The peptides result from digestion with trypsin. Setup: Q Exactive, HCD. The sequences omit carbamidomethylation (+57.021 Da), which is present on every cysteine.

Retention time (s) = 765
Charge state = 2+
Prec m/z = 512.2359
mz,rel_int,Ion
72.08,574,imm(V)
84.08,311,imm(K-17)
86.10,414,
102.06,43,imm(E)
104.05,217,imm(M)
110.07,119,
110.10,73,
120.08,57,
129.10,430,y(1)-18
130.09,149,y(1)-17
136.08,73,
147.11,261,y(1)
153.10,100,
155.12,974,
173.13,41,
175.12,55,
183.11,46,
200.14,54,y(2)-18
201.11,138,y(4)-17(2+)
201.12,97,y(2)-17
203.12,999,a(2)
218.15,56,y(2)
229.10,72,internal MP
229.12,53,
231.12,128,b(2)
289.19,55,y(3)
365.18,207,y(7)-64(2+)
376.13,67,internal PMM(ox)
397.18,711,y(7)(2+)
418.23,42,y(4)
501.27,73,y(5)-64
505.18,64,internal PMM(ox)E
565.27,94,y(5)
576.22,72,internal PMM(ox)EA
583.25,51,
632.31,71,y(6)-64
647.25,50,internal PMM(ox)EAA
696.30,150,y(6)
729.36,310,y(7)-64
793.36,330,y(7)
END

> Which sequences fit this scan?
VMPMM(ox)EAAK, fairly high

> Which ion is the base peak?
That's a(2) at m/z 203.12, in other words the first 2 residues (VM), charge 1+, minus CO.

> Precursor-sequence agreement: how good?
The calculated m/z is 512.2372, so the error is -2.6 ppm.

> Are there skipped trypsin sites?
No, none.